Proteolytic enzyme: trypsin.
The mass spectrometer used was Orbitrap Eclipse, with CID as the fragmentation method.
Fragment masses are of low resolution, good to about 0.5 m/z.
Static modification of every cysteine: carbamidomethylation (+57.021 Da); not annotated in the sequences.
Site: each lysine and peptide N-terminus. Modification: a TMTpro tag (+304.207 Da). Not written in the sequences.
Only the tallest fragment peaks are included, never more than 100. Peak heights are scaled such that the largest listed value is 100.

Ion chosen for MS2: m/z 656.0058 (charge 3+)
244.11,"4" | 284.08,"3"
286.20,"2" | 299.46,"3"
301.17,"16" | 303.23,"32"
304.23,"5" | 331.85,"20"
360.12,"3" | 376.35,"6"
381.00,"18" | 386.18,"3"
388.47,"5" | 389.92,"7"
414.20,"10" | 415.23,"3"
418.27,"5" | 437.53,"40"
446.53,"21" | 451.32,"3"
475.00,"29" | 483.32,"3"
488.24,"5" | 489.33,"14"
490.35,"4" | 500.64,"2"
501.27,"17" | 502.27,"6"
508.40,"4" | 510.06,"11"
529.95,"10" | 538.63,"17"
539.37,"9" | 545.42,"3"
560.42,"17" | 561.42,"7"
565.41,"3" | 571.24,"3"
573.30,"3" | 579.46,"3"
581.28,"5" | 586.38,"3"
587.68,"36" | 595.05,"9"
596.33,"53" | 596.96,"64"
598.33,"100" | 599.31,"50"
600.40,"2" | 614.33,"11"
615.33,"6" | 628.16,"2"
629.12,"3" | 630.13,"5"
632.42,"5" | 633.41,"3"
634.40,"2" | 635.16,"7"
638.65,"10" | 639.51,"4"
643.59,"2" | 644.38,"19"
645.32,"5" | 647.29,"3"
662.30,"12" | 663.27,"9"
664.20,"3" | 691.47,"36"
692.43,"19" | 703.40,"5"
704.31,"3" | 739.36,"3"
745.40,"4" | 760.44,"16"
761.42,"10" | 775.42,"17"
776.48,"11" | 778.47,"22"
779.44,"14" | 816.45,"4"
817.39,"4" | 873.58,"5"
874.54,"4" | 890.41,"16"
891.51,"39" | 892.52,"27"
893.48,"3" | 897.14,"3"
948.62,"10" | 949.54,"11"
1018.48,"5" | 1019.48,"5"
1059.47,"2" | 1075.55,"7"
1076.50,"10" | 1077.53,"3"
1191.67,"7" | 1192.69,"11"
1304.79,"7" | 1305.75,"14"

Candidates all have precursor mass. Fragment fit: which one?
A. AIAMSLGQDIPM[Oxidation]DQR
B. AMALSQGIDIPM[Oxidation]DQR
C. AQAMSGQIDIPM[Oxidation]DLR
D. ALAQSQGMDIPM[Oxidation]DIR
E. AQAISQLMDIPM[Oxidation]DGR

A, namely AIAMSLGQDIPM[Oxidation]DQR.

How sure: confident
Peak identities: 286.20 y2-17, 303.23 y2, 331.85 y5^2+, 376.35 b1, 418.27 y3, 475.00 b7^2+, 489.33 b2, 490.35 b2 13C, 510.06 y8^2+, 529.95 b8-18^2+ or y9-17^2+, 538.63 y9^2+ or b8^2+, 560.42 b3, 561.42 b3 13C, 565.41 y4, 587.68 b9-18^2+, 595.05 y10^2+, 596.33 b9^2+, 638.65 y11^2+, 662.30 y5, 691.47 b4, 692.43 b4 13C, 739.36 y13^2+, 760.44 b5-18, 761.42 b5-18 13C, 775.42 y6, 776.48 y6 13C, 778.47 b5, 873.58 b6-18, 890.41 y7, 891.51 b6, 892.52 b6 13C, 948.62 b7, 1018.48 y8, 1075.55 y9, 1076.50 b8, 1077.53 b8 13C, 1191.67 b9, 1304.79 b10